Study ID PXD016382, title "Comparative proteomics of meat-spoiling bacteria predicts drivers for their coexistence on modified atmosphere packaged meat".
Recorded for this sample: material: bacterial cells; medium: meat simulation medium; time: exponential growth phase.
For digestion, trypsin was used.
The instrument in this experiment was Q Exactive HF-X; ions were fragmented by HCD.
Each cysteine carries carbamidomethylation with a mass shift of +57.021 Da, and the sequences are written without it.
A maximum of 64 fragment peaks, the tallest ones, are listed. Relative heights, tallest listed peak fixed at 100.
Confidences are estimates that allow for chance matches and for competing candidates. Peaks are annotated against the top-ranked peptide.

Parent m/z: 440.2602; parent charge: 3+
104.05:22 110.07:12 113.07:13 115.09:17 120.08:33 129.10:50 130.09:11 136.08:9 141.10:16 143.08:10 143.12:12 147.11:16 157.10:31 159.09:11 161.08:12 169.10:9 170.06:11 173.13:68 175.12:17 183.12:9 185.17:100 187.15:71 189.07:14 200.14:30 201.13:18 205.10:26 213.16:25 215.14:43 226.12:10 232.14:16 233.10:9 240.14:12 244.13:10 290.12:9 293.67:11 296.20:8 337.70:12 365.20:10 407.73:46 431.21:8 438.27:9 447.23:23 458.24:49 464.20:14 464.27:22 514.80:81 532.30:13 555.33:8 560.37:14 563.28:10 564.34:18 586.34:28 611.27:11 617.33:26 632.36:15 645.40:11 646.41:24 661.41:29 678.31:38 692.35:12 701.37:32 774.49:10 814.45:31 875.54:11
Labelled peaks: 175.12 y(1), 661.41 y(6), 774.49 y(7), 875.54 y(8), 438.27 y(8)(2+), 143.08 b(2), 115.09 a(2), 104.05 Imm-M
Candidate peptides:
1) AAIGMTLTGTVKR, probability 0.90
Theoretical neutral mass: 1317.7439 Da
Source protein: 30S ribosomal protein S1 (CKN69_10465, A0A7Z8CXC2)
Residues: 288-300
Organism: Carnobacterium divergens
Residues the ladder does not order: I3-M5, T8-K12